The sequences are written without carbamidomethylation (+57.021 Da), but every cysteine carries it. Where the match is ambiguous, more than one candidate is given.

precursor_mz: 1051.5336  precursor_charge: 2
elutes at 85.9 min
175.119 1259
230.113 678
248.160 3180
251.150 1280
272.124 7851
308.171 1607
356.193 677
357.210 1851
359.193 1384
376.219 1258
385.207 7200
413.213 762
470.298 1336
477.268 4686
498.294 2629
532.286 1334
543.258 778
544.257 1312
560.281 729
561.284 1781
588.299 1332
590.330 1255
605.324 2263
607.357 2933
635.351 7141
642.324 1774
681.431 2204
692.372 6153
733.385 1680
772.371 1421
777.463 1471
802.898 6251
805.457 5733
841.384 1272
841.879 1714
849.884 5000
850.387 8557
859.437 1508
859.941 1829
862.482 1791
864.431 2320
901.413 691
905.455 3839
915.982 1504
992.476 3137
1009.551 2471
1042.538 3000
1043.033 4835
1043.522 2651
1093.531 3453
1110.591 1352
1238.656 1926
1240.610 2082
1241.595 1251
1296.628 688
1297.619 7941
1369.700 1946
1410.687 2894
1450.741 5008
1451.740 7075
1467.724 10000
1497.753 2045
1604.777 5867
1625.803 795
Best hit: AAEILHGLGFTGAMQQTQTK
Confidence: 0.99
Formula: C91H148N26O29S
Calculated monoisotopic mass: 2101.0626 Da
Precursor error: -4.7 ppm
Bonds covered: 15 of 19
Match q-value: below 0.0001
Source protein: ATP-binding cassette sub-family F member 2 (NEMVEDRAFT_v1g244883, A7SFE5)
Protein positions: 169-188
Species: Nematostella vectensis
Observed mass: 2101.053 Da
Order taken from the database: A1-E3, G12-A13, T19-K20
Annotated peaks: 230.113 internal QT, 248.160 y2, 251.150 internal LH, 272.124 b3, 308.171 internal LHG, 359.193 y3-NH3, 376.219 y3, 385.207 b4, 470.298 a5, 477.268 y4, 498.294 b5, 588.299 y5-NH3, 605.324 y5, 607.357 a6, 635.351 b6, 692.372 b7, 733.385 y6, 777.463 a8, 802.898 y15²⁺, 805.457 b8, 859.437 y16²⁺, 859.941 y16²⁺ M+1, 862.482 b9, 864.431 y7, 915.982 y17²⁺, 992.476 y9, 1009.551 b10, 1042.538 precursor-H2O²⁺, 1043.033 precursor-NH3²⁺, 1093.531 y10, 1110.591 b11, 1238.656 b13, 1240.610 y11, 1297.619 y12, 1369.700 b14, 1410.687 y13, 1467.724 y14, 1497.753 b15, 1604.777 y15, 1625.803 b16

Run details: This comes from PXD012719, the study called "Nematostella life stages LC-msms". Organism of origin: Nematostella vectensis. Digestion was done with trypsin. Fragment spectra were generated by HCD and measured on Q Exactive.